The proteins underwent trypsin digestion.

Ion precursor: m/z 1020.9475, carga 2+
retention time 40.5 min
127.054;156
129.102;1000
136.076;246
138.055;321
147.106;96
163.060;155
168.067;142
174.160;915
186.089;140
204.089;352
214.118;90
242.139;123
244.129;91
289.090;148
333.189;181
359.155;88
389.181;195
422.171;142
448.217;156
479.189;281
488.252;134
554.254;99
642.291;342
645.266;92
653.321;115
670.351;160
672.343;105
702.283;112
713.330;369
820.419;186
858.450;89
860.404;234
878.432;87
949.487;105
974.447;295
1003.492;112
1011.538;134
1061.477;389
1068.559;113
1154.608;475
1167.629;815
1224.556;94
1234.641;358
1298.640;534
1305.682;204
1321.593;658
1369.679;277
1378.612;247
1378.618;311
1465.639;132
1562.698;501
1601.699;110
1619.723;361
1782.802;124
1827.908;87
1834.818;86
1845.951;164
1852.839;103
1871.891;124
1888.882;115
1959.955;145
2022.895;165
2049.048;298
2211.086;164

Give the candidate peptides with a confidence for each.
(-17.03)-QFYGPSGPYSNFAGHDASR
ID confidence: 99%

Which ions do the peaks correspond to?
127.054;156 none
129.102;1000 none
136.076;246 immonium Y
138.055;321 none
147.106;96 none
163.060;155 none
168.067;142 none
174.160;915 none
186.089;140 none
204.089;352 none
214.118;90 none
242.139;123 none
244.129;91 none
289.090;148 none
333.189;181 y3
359.155;88 none
389.181;195 none
422.171;142 b3
448.217;156 y4
479.189;281 b4
488.252;134 none
554.254;99 none
642.291;342 y6
645.266;92 b6-H2O
653.321;115 none
670.351;160 none
672.343;105 none
702.283;112 b7-H2O
713.330;369 y7
820.419;186 none
858.450;89 none
860.404;234 y8
878.432;87 none
949.487;105 none
974.447;295 y9
1003.492;112 none
1011.538;134 none
1061.477;389 y10
1068.559;113 none
1154.608;475 none
1167.629;815 none
1224.556;94 y11
1234.641;358 none
1298.640;534 none
1305.682;204 none
1321.593;658 y12
1369.679;277 none
1378.612;247 y13
1378.618;311 none
1465.639;132 y14
1562.698;501 y15
1601.699;110 y16-H2O
1619.723;361 y16
1782.802;124 y17
1827.908;87 none
1834.818;86 none
1845.951;164 none
1852.839;103 none
1871.891;124 none
1888.882;115 none
1959.955;145 none
2022.895;165 none
2049.048;298 none
2211.086;164 none

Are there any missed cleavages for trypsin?
No site was missed.

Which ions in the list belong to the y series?
y3, y4, y6, y7, y8, y9, y10, y11, y12, y13, y14, y15, y16 and y17.

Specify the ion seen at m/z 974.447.
m/z: 974.447 | Ion: y9 | Description: the last 9 residues (NFAGHDASR), charge 1+

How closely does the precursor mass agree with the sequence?
Since the calculated m/z is 1020.9454, the error works out to +2.1 ppm.